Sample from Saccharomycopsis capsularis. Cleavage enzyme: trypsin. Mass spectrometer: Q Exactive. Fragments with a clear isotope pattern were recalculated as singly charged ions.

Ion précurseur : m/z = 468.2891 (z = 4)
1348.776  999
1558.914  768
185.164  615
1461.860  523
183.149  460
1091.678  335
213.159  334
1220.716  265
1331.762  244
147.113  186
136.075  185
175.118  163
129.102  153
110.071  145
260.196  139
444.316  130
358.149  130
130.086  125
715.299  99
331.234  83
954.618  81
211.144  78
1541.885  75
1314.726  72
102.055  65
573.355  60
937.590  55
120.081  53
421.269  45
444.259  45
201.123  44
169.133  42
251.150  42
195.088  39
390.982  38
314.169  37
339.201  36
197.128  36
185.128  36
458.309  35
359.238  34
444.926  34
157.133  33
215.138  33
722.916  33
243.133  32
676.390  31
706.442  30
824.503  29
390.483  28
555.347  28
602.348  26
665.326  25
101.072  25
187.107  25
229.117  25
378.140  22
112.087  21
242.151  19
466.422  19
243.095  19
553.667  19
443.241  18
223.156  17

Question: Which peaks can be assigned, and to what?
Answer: 175.118 y1 +R, 359.238 y3 +AI, 458.309 y4 +V, 421.269 y7^2 +NRL, 954.618 y8 +I, 1091.678 y9 +H, 1220.716 y10 +E, 1348.776 y11 +Q, 1461.860 y12 +I, 1558.914 y13 +P, 390.483 y13^4, 213.159 b2 +VL, 824.503 y7-NH3, 937.590 y8-NH3, 602.348 y10-NH3^2, 722.916 y12-NH3^2, 1541.885 y13-NH3, 185.164 a2, 157.133 internal AI-CO, 169.133 internal VP-CO, 183.149 internal PI-CO, 185.128 internal AI, 197.128 internal VP, 211.144 internal PI, 223.156 internal HI-CO, 242.151 internal IQ, 251.150 internal HI, 339.201 internal PIQ, 101.072 immonium Q, 102.055 immonium E, 110.071 immonium H, 112.087 immonium R-NH3

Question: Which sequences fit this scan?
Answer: VLVPIQEHINRLVAIR
Assignment confidence: 0.99